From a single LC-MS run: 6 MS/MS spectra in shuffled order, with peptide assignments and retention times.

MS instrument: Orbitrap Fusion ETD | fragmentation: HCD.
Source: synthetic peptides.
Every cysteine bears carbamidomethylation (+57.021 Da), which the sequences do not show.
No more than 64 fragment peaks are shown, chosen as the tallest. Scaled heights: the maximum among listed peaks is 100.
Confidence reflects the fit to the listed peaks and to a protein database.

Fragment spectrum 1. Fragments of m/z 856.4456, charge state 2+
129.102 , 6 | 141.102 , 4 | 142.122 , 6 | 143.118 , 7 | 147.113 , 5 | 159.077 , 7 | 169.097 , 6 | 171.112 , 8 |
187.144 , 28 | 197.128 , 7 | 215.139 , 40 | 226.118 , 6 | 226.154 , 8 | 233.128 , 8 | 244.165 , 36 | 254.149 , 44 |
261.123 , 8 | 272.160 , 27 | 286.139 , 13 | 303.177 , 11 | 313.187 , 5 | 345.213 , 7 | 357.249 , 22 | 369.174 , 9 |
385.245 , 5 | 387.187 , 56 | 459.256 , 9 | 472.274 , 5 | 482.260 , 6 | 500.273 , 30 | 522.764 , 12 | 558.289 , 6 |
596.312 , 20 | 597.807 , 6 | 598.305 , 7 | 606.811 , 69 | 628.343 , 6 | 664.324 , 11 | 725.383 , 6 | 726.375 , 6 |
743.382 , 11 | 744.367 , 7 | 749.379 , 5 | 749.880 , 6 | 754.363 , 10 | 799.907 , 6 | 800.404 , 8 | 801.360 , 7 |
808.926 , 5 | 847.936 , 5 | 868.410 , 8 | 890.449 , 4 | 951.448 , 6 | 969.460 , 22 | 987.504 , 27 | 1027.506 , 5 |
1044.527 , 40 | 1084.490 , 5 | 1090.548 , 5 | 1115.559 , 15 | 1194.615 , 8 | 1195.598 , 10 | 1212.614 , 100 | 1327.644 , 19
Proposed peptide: ITGLDPAGPFFHNTPK (99%)
Assignments:
129.102 , 6 "y1-H2O" | 141.102 , 4 "internal PA-CO" | 142.122 , 6 "?" | 143.118 , 7 "internal GL-CO" | 147.113 , 5 "y1" | 159.077 , 7 "internal TG" | 169.097 , 6 "internal PA" | 171.112 , 8 "internal GL" |
187.144 , 28 "a2" | 197.128 , 7 "b2-H2O" | 215.139 , 40 "b2" | 226.118 , 6 "internal PAG" | 226.154 , 8 "y2-H2O" | 233.128 , 8 "?" | 244.165 , 36 "y2" | 254.149 , 44 "b3-H2O" |
261.123 , 8 "?" | 272.160 , 27 "b3" | 286.139 , 13 "internal GLD" | 303.177 , 11 "?" | 313.187 , 5 "?" | 345.213 , 7 "y3" | 357.249 , 22 "a4" | 369.174 , 9 "?" |
385.245 , 5 "b4" | 387.187 , 56 "internal TGLD" | 459.256 , 9 "y4" | 472.274 , 5 "a5" | 482.260 , 6 "b5-H2O" | 500.273 , 30 "b5" | 522.764 , 12 "y9^2+" | 558.289 , 6 "y10^2+" |
596.312 , 20 "y5" | 597.807 , 6 "y11-H2O^2+" | 598.305 , 7 "y11-H2O^2+ isotope" | 606.811 , 69 "y11^2+" | 628.343 , 6 "?" | 664.324 , 11 "y12^2+" | 725.383 , 6 "b8" | 726.375 , 6 "?" |
743.382 , 11 "y6" | 744.367 , 7 "?" | 749.379 , 5 "y14^2+" | 749.880 , 6 "y14^2+ isotope" | 754.363 , 10 "?" | 799.907 , 6 "y15^2+" | 800.404 , 8 "y15^2+ isotope" | 801.360 , 7 "?" |
808.926 , 5 "?" | 847.936 , 5 "precursor-NH3^2+" | 868.410 , 8 "?" | 890.449 , 4 "y7" | 951.448 , 6 "?" | 969.460 , 22 "?" | 987.504 , 27 "y8" | 1027.506 , 5 "y9-NH3" |
1044.527 , 40 "y9" | 1084.490 , 5 "?" | 1090.548 , 5 "?" | 1115.559 , 15 "y10" | 1194.615 , 8 "y11-H2O" | 1195.598 , 10 "y11-NH3" | 1212.614 , 100 "y11" | 1327.644 , 19 "y12"
tR = 38.5 min

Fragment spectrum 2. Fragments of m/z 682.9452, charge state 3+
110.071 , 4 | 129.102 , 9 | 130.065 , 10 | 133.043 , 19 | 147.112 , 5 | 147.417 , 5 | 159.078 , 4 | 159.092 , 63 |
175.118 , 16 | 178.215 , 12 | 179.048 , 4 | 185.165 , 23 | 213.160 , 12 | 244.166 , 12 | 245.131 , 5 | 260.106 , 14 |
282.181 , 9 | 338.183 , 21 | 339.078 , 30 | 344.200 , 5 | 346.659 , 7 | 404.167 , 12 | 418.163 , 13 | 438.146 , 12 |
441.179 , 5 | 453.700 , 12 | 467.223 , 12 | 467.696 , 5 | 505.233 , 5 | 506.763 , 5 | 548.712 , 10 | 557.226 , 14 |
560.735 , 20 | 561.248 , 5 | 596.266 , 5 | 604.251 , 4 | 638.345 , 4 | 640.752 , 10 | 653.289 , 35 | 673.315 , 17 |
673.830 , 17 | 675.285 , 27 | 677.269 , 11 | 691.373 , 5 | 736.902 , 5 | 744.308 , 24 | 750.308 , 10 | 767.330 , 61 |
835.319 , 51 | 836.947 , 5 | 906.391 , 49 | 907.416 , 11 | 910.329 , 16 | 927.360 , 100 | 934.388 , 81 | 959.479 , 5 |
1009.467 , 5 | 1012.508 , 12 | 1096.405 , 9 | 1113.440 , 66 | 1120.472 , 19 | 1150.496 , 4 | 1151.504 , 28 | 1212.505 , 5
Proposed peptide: SCREAACVWCNGEEYR (99%)
Assignments:
110.071 , 4 "?" | 129.102 , 9 "?" | 130.065 , 10 "?" | 133.043 , 19 "C(cam) immonium" | 147.112 , 5 "?" | 147.417 , 5 "?" | 159.078 , 4 "?" | 159.092 , 63 "W immonium" |
175.118 , 16 "y1" | 178.215 , 12 "?" | 179.048 , 4 "?" | 185.165 , 23 "?" | 213.160 , 12 "?" | 244.166 , 12 "?" | 245.131 , 5 "?" | 260.106 , 14 "internal CV" |
282.181 , 9 "?" | 338.183 , 21 "y2" | 339.078 , 30 "?" | 344.200 , 5 "?" | 346.659 , 7 "?" | 404.167 , 12 "b3" | 418.163 , 13 "b7^2+" | 438.146 , 12 "?" |
441.179 , 5 "?" | 453.700 , 12 "?" | 467.223 , 12 "y3" | 467.696 , 5 "b8^2+" | 505.233 , 5 "?" | 506.763 , 5 "?" | 548.712 , 10 "y8-NH3^2+" | 557.226 , 14 "y8^2+" |
560.735 , 20 "b9^2+" | 561.248 , 5 "?" | 596.266 , 5 "y4" | 604.251 , 4 "b5" | 638.345 , 4 "?" | 640.752 , 10 "b10^2+" | 653.289 , 35 "y5" | 673.315 , 17 "?" |
673.830 , 17 "?" | 675.285 , 27 "b6" | 677.269 , 11 "precursor-NH3^3+" | 691.373 , 5 "?" | 736.902 , 5 "?" | 744.308 , 24 "?" | 750.308 , 10 "y6-NH3" | 767.330 , 61 "y6" |
835.319 , 51 "b7" | 836.947 , 5 "?" | 906.391 , 49 "a8" | 907.416 , 11 "?" | 910.329 , 16 "y7-NH3" | 927.360 , 100 "y7" | 934.388 , 81 "b8" | 959.479 , 5 "?" |
1009.467 , 5 "?" | 1012.508 , 12 "?" | 1096.405 , 9 "y8-NH3" | 1113.440 , 66 "y8" | 1120.472 , 19 "b9" | 1150.496 , 4 "?" | 1151.504 , 28 "?" | 1212.505 , 5 "y9"
tR = 26.2 min

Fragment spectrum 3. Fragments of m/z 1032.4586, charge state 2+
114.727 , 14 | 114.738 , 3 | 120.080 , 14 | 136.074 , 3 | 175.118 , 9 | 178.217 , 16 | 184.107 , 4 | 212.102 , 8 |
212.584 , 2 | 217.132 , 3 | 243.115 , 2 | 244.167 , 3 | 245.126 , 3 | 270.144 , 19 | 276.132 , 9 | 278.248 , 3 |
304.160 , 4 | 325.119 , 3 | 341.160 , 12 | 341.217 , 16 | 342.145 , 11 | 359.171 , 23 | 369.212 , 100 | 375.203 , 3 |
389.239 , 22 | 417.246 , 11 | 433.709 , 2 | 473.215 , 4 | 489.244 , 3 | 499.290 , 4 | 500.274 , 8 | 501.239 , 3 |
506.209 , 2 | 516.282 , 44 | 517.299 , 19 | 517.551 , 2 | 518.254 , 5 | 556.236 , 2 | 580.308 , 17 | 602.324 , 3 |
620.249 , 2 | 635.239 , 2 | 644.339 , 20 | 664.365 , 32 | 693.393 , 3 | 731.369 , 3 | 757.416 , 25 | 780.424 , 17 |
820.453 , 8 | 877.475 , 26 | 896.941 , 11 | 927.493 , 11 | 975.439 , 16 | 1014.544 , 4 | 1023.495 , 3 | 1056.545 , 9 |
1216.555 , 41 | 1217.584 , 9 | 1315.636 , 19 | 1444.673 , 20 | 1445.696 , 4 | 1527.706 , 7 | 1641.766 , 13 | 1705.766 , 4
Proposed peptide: NPFNM[+15.9949]EVCEFSLYLER (90%)
Assignments:
114.727 , 14 "?" | 114.738 , 3 "?" | 120.080 , 14 "F immonium" | 136.074 , 3 "Y immonium" | 175.118 , 9 "y1" | 178.217 , 16 "?" | 184.107 , 4 "a2" | 212.102 , 8 "b2" |
212.584 , 2 "?" | 217.132 , 3 "?" | 243.115 , 2 "?" | 244.167 , 3 "?" | 245.126 , 3 "?" | 270.144 , 19 "?" | 276.132 , 9 "?" | 278.248 , 3 "?" |
304.160 , 4 "y2" | 325.119 , 3 "?" | 341.160 , 12 "b3-H2O" | 341.217 , 16 "?" | 342.145 , 11 "b3-NH3" | 359.171 , 23 "b3" | 369.212 , 100 "?" | 375.203 , 3 "?" |
389.239 , 22 "?" | 417.246 , 11 "y3" | 433.709 , 2 "?" | 473.215 , 4 "b4" | 489.244 , 3 "?" | 499.290 , 4 "?" | 500.274 , 8 "?" | 501.239 , 3 "?" |
506.209 , 2 "internal PFNM[+15.9949]" | 516.282 , 44 "?" | 517.299 , 19 "?" | 517.551 , 2 "?" | 518.254 , 5 "?" | 556.236 , 2 "?" | 580.308 , 17 "y4" | 602.324 , 3 "?" |
620.249 , 2 "b5" | 635.239 , 2 "?" | 644.339 , 20 "?" | 664.365 , 32 "?" | 693.393 , 3 "y5" | 731.369 , 3 "?" | 757.416 , 25 "?" | 780.424 , 17 "y6" |
820.453 , 8 "?" | 877.475 , 26 "?" | 896.941 , 11 "?" | 927.493 , 11 "y7" | 975.439 , 16 "y15^2+" | 1014.544 , 4 "?" | 1023.495 , 3 "?" | 1056.545 , 9 "y8" |
1216.555 , 41 "y9" | 1217.584 , 9 "?" | 1315.636 , 19 "y10" | 1444.673 , 20 "y11" | 1445.696 , 4 "y11 isotope" | 1527.706 , 7 "y12-CH4SO" | 1641.766 , 13 "y13-CH4SO" | 1705.766 , 4 "y13"
tR = 52.2 min

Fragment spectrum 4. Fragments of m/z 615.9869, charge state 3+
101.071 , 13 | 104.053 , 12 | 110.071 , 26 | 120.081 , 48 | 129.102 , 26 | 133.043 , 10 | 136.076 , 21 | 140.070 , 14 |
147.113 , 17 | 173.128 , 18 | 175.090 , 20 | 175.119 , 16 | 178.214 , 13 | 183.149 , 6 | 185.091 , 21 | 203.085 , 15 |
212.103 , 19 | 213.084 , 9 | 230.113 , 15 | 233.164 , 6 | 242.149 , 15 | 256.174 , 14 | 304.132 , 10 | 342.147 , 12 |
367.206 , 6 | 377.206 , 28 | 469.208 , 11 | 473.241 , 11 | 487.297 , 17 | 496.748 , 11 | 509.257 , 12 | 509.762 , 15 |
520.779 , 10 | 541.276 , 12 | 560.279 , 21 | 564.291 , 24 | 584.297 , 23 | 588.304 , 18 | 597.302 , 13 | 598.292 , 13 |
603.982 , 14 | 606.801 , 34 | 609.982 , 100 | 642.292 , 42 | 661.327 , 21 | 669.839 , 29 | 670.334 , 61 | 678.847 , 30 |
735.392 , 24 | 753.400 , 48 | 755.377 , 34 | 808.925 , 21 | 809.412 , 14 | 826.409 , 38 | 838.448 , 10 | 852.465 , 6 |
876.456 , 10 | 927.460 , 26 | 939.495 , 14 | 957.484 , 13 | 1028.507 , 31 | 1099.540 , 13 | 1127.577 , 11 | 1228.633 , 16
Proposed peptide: QTFLQTSTSVHELAQR (99%)
Assignments:
101.071 , 13 "a1" | 104.053 , 12 "?" | 110.071 , 26 "H immonium" | 120.081 , 48 "F immonium" | 129.102 , 26 "?" | 133.043 , 10 "?" | 136.076 , 21 "?" | 140.070 , 14 "?" |
147.113 , 17 "?" | 173.128 , 18 "?" | 175.090 , 20 "?" | 175.119 , 16 "y1" | 178.214 , 13 "?" | 183.149 , 6 "?" | 185.091 , 21 "?" | 203.085 , 15 "?" |
212.103 , 19 "b2-H2O" | 213.084 , 9 "b2-NH3" | 230.113 , 15 "b2" | 233.164 , 6 "?" | 242.149 , 15 "internal LQ" | 256.174 , 14 "?" | 304.132 , 10 "?" | 342.147 , 12 "?" |
367.206 , 6 "?" | 377.206 , 28 "y6^2+" | 469.208 , 11 "?" | 473.241 , 11 "b4-NH3" | 487.297 , 17 "y4" | 496.748 , 11 "?" | 509.257 , 12 "?" | 509.762 , 15 "?" |
520.779 , 10 "y9^2+" | 541.276 , 12 "?" | 560.279 , 21 "?" | 564.291 , 24 "y10^2+" | 584.297 , 23 "?" | 588.304 , 18 "?" | 597.302 , 13 "?" | 598.292 , 13 "?" |
603.982 , 14 "?" | 606.801 , 34 "b11-H2O^2+" | 609.982 , 100 "precursor-H2O^3+" | 642.292 , 42 "?" | 661.327 , 21 "?" | 669.839 , 29 "y12-H2O^2+" | 670.334 , 61 "y12-NH3^2+" | 678.847 , 30 "y12^2+" |
735.392 , 24 "y13^2+" | 753.400 , 48 "y6" | 755.377 , 34 "?" | 808.925 , 21 "y14^2+" | 809.412 , 14 "?" | 826.409 , 38 "?" | 838.448 , 10 "?" | 852.465 , 6 "y7" |
876.456 , 10 "?" | 927.460 , 26 "?" | 939.495 , 14 "y8" | 957.484 , 13 "?" | 1028.507 , 31 "?" | 1099.540 , 13 "?" | 1127.577 , 11 "y10" | 1228.633 , 16 "y11"
tR = 32.1 min

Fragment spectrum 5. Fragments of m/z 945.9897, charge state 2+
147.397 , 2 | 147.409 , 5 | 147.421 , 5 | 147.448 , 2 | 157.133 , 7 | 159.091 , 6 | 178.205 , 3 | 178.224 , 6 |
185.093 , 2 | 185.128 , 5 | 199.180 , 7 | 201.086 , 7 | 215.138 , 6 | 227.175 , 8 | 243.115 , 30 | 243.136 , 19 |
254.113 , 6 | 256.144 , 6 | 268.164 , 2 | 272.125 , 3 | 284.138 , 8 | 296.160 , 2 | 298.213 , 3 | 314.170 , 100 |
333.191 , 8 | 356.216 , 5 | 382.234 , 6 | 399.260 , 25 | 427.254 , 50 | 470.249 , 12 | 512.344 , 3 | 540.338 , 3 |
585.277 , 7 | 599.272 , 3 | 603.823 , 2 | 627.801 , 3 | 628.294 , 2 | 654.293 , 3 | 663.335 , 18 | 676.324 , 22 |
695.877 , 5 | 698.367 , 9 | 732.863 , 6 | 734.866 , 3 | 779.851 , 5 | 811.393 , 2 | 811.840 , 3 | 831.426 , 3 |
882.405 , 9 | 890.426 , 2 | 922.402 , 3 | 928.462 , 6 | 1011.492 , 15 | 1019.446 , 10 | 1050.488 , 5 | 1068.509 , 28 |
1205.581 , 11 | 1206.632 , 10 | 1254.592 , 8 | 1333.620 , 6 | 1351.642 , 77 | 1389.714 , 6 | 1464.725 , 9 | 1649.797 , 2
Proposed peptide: IEAILPWGPTDIDHWK (99%)
Assignments:
147.397 , 2 "?" | 147.409 , 5 "?" | 147.421 , 5 "?" | 147.448 , 2 "?" | 157.133 , 7 "internal AI-CO" | 159.091 , 6 "W immonium" | 178.205 , 3 "?" | 178.224 , 6 "?" |
185.093 , 2 "?" | 185.128 , 5 "internal AI" | 199.180 , 7 "internal IL-CO" | 201.086 , 7 "internal EA" | 215.138 , 6 "a2" | 227.175 , 8 "internal IL" | 243.115 , 30 "?" | 243.136 , 19 "b2" |
254.113 , 6 "?" | 256.144 , 6 "internal PW-CO" | 268.164 , 2 "?" | 272.125 , 3 "?" | 284.138 , 8 "internal PW" | 296.160 , 2 "b3-H2O" | 298.213 , 3 "internal AIL" | 314.170 , 100 "b3" |
333.191 , 8 "y2" | 356.216 , 5 "?" | 382.234 , 6 "?" | 399.260 , 25 "a4" | 427.254 , 50 "b4" | 470.249 , 12 "y3" | 512.344 , 3 "a5" | 540.338 , 3 "b5" |
585.277 , 7 "y4" | 599.272 , 3 "?" | 603.823 , 2 "?" | 627.801 , 3 "y10^2+" | 628.294 , 2 "y10^2+ isotope" | 654.293 , 3 "internal PWGPTD" | 663.335 , 18 "?" | 676.324 , 22 "y11^2+" |
695.877 , 5 "?" | 698.367 , 9 "y5" | 732.863 , 6 "y12^2+" | 734.866 , 3 "?" | 779.851 , 5 "?" | 811.393 , 2 "?" | 811.840 , 3 "?" | 831.426 , 3 "?" |
882.405 , 9 "?" | 890.426 , 2 "?" | 922.402 , 3 "?" | 928.462 , 6 "?" | 1011.492 , 15 "y8" | 1019.446 , 10 "?" | 1050.488 , 5 "?" | 1068.509 , 28 "y9" |
1205.581 , 11 "?" | 1206.632 , 10 "?" | 1254.592 , 8 "y10" | 1333.620 , 6 "y11-H2O" | 1351.642 , 77 "y11" | 1389.714 , 6 "?" | 1464.725 , 9 "y12" | 1649.797 , 2 "?"
tR = 49.0 min

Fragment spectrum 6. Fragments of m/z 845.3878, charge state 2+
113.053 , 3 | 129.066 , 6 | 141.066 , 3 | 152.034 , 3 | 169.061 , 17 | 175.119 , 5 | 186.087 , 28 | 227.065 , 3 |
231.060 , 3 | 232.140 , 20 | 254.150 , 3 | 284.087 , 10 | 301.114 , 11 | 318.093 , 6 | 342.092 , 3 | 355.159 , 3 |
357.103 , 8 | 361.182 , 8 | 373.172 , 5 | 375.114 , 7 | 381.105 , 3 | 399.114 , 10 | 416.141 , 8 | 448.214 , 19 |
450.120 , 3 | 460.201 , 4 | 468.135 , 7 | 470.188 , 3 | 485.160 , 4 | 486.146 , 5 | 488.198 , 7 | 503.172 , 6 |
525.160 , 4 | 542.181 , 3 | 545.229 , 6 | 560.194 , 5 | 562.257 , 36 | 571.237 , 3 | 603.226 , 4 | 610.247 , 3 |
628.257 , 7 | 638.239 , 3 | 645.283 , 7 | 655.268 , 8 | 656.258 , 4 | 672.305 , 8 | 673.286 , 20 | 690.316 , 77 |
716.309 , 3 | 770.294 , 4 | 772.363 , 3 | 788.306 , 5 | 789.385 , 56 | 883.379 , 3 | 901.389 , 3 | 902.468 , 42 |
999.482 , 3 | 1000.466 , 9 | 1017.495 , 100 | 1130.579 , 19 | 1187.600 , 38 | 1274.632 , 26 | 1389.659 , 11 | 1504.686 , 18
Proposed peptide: GQDDSGIDLVQNSEGR (99%)
Assignments:
113.053 , 3 "?" | 129.066 , 6 "?" | 141.066 , 3 "?" | 152.034 , 3 "?" | 169.061 , 17 "b2-NH3" | 175.119 , 5 "y1" | 186.087 , 28 "b2" | 227.065 , 3 "?" |
231.060 , 3 "internal DD" | 232.140 , 20 "y2" | 254.150 , 3 "?" | 284.087 , 10 "b3-NH3" | 301.114 , 11 "b3" | 318.093 , 6 "internal DDS" | 342.092 , 3 "?" | 355.159 , 3 "?" |
357.103 , 8 "?" | 361.182 , 8 "y3" | 373.172 , 5 "internal DSGI" | 375.114 , 7 "internal DDSG" | 381.105 , 3 "?" | 399.114 , 10 "b4-NH3" | 416.141 , 8 "b4" | 448.214 , 19 "y4" |
450.120 , 3 "?" | 460.201 , 4 "?" | 468.135 , 7 "?" | 470.188 , 3 "?" | 485.160 , 4 "b5-H2O" | 486.146 , 5 "b5-NH3" | 488.198 , 7 "?" | 503.172 , 6 "b5" |
525.160 , 4 "?" | 542.181 , 3 "b6-H2O" | 545.229 , 6 "y5-NH3" | 560.194 , 5 "b6" | 562.257 , 36 "y5" | 571.237 , 3 "?" | 603.226 , 4 "?" | 610.247 , 3 "?" |
628.257 , 7 "?" | 638.239 , 3 "?" | 645.283 , 7 "?" | 655.268 , 8 "b7-H2O" | 656.258 , 4 "b7-NH3" | 672.305 , 8 "y6-H2O" | 673.286 , 20 "?" | 690.316 , 77 "y6" |
716.309 , 3 "?" | 770.294 , 4 "b8-H2O" | 772.363 , 3 "y7-NH3" | 788.306 , 5 "b8" | 789.385 , 56 "y7" | 883.379 , 3 "b9-H2O" | 901.389 , 3 "b9" | 902.468 , 42 "y8" |
999.482 , 3 "y9-H2O" | 1000.466 , 9 "b10" | 1017.495 , 100 "y9" | 1130.579 , 19 "y10" | 1187.600 , 38 "y11" | 1274.632 , 26 "y12" | 1389.659 , 11 "y13" | 1504.686 , 18 "y14"
tR = 29.3 min